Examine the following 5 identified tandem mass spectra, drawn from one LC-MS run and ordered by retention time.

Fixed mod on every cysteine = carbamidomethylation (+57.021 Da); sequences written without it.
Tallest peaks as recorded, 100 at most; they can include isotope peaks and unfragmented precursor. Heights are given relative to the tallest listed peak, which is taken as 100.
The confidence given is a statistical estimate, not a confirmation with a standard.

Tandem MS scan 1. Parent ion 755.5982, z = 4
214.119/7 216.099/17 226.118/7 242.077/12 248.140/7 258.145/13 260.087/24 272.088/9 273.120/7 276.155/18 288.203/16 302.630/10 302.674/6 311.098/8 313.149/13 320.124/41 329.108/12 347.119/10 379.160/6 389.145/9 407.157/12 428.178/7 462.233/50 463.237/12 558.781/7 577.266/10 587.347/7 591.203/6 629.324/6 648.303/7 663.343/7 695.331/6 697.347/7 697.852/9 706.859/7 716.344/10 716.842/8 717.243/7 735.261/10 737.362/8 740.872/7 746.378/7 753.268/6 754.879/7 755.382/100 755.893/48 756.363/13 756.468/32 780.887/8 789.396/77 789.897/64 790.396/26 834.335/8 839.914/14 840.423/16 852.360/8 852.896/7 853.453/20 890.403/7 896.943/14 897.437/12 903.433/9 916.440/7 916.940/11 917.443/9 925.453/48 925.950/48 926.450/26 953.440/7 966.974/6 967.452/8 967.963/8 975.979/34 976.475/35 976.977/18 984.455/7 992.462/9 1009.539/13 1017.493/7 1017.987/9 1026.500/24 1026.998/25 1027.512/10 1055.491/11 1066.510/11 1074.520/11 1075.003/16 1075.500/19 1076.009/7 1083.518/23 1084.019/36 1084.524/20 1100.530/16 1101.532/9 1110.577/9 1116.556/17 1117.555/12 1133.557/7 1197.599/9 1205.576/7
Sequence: FGDSSDGSVNTTGNTPSHRPLGNAADWEK at M+2 [fairly high]
Modifications: none; Backbone bonds with an ion: 18 of 28; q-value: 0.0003; Order not shown by the fragments: F1-D3, S5-S8, H18-R19, P20-L21, G22-A24, E28-K29
Fragment annotation: 214.119 [VN internal] | 216.099 [NT internal] | 242.077 [GDS-H2O internal] | 258.145 [y2-H2O+] | 260.087 [GDS internal] | 273.120 [TGN internal] | 276.155 [y2+] | 313.149 [NTP internal] | 320.124 [b3+] | 347.119 [GDSS internal] | 379.160 [a4+] | 389.145 [b4-H2O+] | 407.157 [b4+] | 462.233 [y3+] | 463.237 [y3+ iso1] | 577.266 [y4+] | 591.203 [b6-H2O+] | 648.303 [y5+] | 697.347 [y12++] | 697.852 [y12++ iso1] | 735.261 [b8-H2O+] | 740.872 [y13++] | 753.268 [b8+] | 780.887 [y14-NH3++] | 789.396 [y14++] | 789.897 [y14++ iso1] | 790.396 [y14++ iso2] | 834.335 [b9-H2O+] | 839.914 [y15++] | 840.423 [y15++ iso1] | 890.403 [y8+] | 896.943 [y16++] | 897.437 [y16++ iso1] | 916.440 [y17-H2O++] | 916.940 [y17-NH3++] | 917.443 [y17-NH3++ iso1] | 925.453 [y17++] | 925.950 [y17++ iso1] | 926.450 [y17++ iso2] | 966.974 [y18-H2O++] | 967.452 [y18-NH3++] | 975.979 [y18++] | 976.475 [y18++ iso1] | 976.977 [y18++ iso2] | 1017.493 [y19-H2O++] | 1017.987 [y19-H2O++ iso1] | 1026.500 [y19++] | 1026.998 [y19++ iso1] | 1055.491 [b21-H2O++] | 1074.520 [y20-H2O++] | 1075.003 [y20-NH3++] | 1075.500 [y20-NH3++ iso1] | 1076.009 [y20-NH3++ iso2] | 1083.518 [y20++] | 1084.019 [y20++ iso1] | 1084.524 [y20++ iso2] | 1100.530 [y10+] | 1101.532 [y10+ iso1]

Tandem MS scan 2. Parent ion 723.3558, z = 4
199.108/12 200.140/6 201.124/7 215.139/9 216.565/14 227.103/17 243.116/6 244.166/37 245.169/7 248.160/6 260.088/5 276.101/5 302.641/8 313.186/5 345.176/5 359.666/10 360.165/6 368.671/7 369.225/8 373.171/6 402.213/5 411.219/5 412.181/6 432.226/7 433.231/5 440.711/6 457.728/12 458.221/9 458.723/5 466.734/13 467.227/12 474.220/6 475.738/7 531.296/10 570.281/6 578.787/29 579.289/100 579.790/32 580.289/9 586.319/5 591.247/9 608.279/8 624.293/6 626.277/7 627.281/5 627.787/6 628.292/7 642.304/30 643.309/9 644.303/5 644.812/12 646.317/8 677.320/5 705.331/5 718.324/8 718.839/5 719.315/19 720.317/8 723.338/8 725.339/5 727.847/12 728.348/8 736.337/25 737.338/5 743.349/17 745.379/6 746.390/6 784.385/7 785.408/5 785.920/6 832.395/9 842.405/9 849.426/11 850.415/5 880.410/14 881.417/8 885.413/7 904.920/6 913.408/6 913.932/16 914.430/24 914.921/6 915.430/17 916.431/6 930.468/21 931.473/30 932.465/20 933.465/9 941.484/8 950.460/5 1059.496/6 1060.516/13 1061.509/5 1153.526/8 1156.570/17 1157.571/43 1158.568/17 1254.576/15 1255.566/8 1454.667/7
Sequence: QVAHGDQITLGSDITVTCLHTPCHTK at M+1 [high]
Modifications: only the fixed ones; Backbone bonds with an ion: 15 of 25; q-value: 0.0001; Order not shown by the fragments: Q1-D6, S12-D13, C18-L19, P22-H24, T25-K26
Fragment annotation: 200.140 [a2+] | 248.160 [y2+] | 260.088 [GSD internal] | 359.666 [b7-H2O++] | 360.165 [b7-H2O++ iso1] | 368.671 [b7++] | 373.171 [LGSD internal] | 440.711 [y7++] | 458.221 [DQIT internal] | 466.734 [b9-H2O++] | 467.227 [b9-NH3++] | 475.738 [b9++] | 591.247 [b6-NH3+] | 608.279 [b6+] | 624.293 [y5-H2O+] | 627.787 [y10++] | 628.292 [y10++ iso1] | 642.304 [y5+] | 643.309 [y5+ iso1] | 677.320 [y11++] | 718.324 [b7-H2O+] | 718.839 [precursor-NH3++++] | 719.315 [b7-NH3+] | 720.317 [b7-NH3+ iso1] | 725.339 [y6-H2O+] | 727.847 [y12++] | 728.348 [y12++ iso1] | 736.337 [b7+] | 737.338 [b7+ iso1] | 743.349 [y6+] | 784.385 [y13++] | 832.395 [b8-NH3+] | 849.426 [b8+] | 880.410 [y7+] | 881.417 [y7+ iso1] | 885.413 [y15++] | 904.920 [y16-H2O++] | 913.932 [y16++] | 914.430 [y16++ iso1] | 932.465 [b9-H2O+] | 933.465 [b9-H2O+ iso1] | 950.460 [b9+] | 1153.526 [y9+] | 1254.576 [y10+] | 1454.667 [y12+]

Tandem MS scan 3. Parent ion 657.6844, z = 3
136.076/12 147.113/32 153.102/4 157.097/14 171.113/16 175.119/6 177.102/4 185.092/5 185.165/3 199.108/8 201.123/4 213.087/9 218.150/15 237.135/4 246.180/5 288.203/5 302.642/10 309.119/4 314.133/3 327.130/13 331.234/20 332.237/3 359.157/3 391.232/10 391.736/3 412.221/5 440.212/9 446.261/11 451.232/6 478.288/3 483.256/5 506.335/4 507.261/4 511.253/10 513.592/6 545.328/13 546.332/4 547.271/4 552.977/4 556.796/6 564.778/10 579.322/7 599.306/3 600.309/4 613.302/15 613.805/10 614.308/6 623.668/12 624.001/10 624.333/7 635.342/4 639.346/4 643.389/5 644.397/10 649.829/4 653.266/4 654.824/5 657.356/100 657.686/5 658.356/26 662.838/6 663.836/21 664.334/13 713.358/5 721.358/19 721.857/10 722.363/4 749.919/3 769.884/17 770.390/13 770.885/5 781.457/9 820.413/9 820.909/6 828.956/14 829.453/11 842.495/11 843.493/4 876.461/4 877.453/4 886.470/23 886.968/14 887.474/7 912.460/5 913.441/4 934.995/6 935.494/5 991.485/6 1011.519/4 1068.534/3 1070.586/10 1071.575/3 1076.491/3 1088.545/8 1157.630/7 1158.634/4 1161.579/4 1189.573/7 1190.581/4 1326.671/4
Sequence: TPDGTGIRDYIHVVDLAK at M+1 [high]
Modifications: none; Backbone bonds with an ion: 13 of 17; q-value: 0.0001; Order not shown by the fragments: G4-T5, G6-D9
Fragment annotation: 136.076 [imm Y] | 147.113 [y1+] | 171.113 [a2+] | 185.092 [PD-CO internal] | 199.108 [b2+] | 201.123 [y2-NH3+] | 213.087 [PD internal] | 218.150 [y2+] | 237.135 [HV internal] | 314.133 [b3+] | 331.234 [y3+] | 332.237 [y3+ iso1] | 391.232 [y7++] | 391.736 [y7++ iso1] | 446.261 [y4+] | 451.232 [HVVD internal] | 545.328 [y5+] | 546.332 [y5+ iso1] | 552.977 [y15+++] | 623.668 [y17+++] | 624.001 [y17+++ iso1] | 624.333 [y17+++ iso2] | 644.397 [y6+] | 654.824 [b12-H2O++] | 713.358 [b13++] | 749.919 [y13++] | 781.457 [y7+] | 820.413 [b15++] | 820.909 [b15++ iso1] | 828.956 [y15++] | 829.453 [y15++ iso1] | 886.470 [y16++] | 886.968 [y16++ iso1] | 887.474 [y16++ iso2] | 912.460 [b17++] | 913.441 [b9+] | 934.995 [y17++] | 935.494 [y17++ iso1] | 1076.491 [b10+] | 1189.573 [b11+] | 1190.581 [b11+ iso1]

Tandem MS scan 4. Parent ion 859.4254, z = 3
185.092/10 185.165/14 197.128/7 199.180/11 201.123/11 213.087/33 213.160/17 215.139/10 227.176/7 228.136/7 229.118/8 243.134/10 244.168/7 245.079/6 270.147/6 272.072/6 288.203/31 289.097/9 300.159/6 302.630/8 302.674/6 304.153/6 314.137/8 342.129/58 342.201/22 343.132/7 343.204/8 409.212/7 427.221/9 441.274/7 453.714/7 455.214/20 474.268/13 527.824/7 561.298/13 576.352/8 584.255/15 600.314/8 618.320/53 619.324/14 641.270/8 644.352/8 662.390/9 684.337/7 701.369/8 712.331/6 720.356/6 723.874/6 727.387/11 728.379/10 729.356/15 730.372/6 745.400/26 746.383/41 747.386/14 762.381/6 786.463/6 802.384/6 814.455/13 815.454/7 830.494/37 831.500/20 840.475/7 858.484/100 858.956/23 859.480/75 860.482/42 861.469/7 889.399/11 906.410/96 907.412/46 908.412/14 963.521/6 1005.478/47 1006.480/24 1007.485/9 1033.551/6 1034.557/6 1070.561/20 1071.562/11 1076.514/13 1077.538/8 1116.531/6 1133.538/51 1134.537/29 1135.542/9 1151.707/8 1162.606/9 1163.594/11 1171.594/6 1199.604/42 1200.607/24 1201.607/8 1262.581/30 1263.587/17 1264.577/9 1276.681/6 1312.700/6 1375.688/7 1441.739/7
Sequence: SRWTLTIPDEIEGAVCQGSGEIR at M+2 [high]
Modifications: only the fixed ones; Backbone bonds with an ion: 14 of 22; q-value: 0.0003; Order not shown by the fragments: S1-L5, I7-D9, G20-E21, I22-R23
Fragment annotation: 185.092 [PD-CO internal] | 197.128 [TL-H2O internal] | 213.087 [PD internal] | 215.139 [TL internal] | 228.136 [GAV internal] | 243.134 [EI internal] | 245.079 [DE internal] | 288.203 [y2+] | 289.097 [CQ internal] | 342.129 [PDE internal] | 343.132 [PDE internal iso1] | 427.221 [TIPD internal] | 453.714 [y8++] | 455.214 [IPDE internal] | 474.268 [y4+] | 561.298 [y5+] | 584.255 [PDEIE internal] | 600.314 [b10++] | 618.320 [y6+] | 619.324 [y6+ iso1] | 644.352 [b5+] | 727.387 [b6-H2O+] | 728.379 [b6-NH3+] | 729.356 [y7-NH3+] | 745.400 [b6+] | 746.383 [y7+] | 747.386 [y7+ iso1] | 840.475 [b7-H2O+] | 906.410 [y8+] | 907.412 [y8+ iso1] | 908.412 [y8+ iso2] | 1005.478 [y9+] | 1006.480 [y9+ iso1] | 1007.485 [y9+ iso2] | 1070.561 [b9+] | 1071.562 [b9+ iso1] | 1076.514 [y10+] | 1133.538 [y11+] | 1134.537 [y11+ iso1] | 1135.542 [y11+ iso2] | 1199.604 [b10+] | 1200.607 [b10+ iso1] | 1201.607 [b10+ iso2] | 1262.581 [y12+] | 1263.587 [y12+ iso1] | 1312.700 [b11+] | 1441.739 [b12+]

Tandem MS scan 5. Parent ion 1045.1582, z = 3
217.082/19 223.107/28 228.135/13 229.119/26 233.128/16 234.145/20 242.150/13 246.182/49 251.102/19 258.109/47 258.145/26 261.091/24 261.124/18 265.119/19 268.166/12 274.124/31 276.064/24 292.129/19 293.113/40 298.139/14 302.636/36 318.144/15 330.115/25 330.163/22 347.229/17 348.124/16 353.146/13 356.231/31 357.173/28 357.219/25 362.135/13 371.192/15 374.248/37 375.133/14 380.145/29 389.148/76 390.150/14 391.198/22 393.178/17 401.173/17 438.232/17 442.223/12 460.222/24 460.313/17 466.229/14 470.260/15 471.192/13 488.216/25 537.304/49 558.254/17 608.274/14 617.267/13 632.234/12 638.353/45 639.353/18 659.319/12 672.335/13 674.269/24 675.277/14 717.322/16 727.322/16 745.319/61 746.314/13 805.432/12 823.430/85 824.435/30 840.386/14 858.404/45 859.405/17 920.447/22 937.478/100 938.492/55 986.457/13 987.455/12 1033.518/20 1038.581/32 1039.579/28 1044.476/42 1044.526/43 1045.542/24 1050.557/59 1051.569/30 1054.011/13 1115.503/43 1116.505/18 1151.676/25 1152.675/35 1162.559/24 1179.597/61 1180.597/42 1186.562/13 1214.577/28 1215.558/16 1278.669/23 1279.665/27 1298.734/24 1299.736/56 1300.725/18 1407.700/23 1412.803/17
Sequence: LCDVGEAIQEVMESYEVELNGQTYQVK at M+2 [high]
Modifications: only the fixed ones; Backbone bonds with an ion: 18 of 26; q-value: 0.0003; Order not shown by the fragments: L1-C2, G5-E6, M12-Y15, G21-Q22, Y24-Q25, V26-K27
Fragment annotation: 217.082 [ES internal] | 223.107 [SY-CO internal] | 228.135 [LN internal] | 229.119 [EV internal] | 242.150 [IQ internal] | 246.182 [y2+] | 251.102 [SY internal] | 258.109 [QE internal] | 261.091 [ME internal] | 265.119 [TY internal] | 274.124 [b2+] | 276.064 [CD internal] | 292.129 [YQ internal] | 293.113 [YE internal] | 348.124 [MES internal] | 356.231 [y3-H2O+] | 357.219 [y3-NH3+] | 362.135 [ESY-H2O internal] | 371.192 [IQE internal] | 375.133 [CDV internal] | 380.145 [ESY internal] | 389.148 [b3+] | 390.150 [b3+ iso1] | 391.198 [YQV internal] | 393.178 [QTY internal] | 460.222 [a4+] | 470.260 [IQEV internal] | 488.216 [b4+] | 537.304 [y4+] | 638.353 [y5+] | 639.353 [y5+ iso1] | 674.269 [b6+] | 675.277 [b6+ iso1] | 717.322 [a7+] | 745.319 [b7+] | 805.432 [y7-H2O+] | 823.430 [y7+] | 824.435 [y7+ iso1] | 840.386 [b8-H2O+] | 858.404 [b8+] | 859.405 [b8+ iso1] | 920.447 [y8-NH3+] | 937.478 [y8+] | 986.457 [b9+] | 987.455 [b9+ iso1] | 1033.518 [y9-NH3+] | 1050.557 [y9+] | 1051.569 [y9+ iso1] | 1115.503 [b10+] | 1116.505 [b10+ iso1] | 1162.559 [y10-NH3+] | 1179.597 [y10+] | 1180.597 [y10+ iso1] | 1214.577 [b11+] | 1278.669 [y11+] | 1279.665 [y11+ iso1] | 1407.700 [y12+]

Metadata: Sample from Echinococcus multilocularis. The sample: material: metacestode vesicle tissue; method: nanoLC C18, Q Exactive, data-dependent label-free. The protein sample was treated with trypsin for digestion. The fragmentation method was HCD.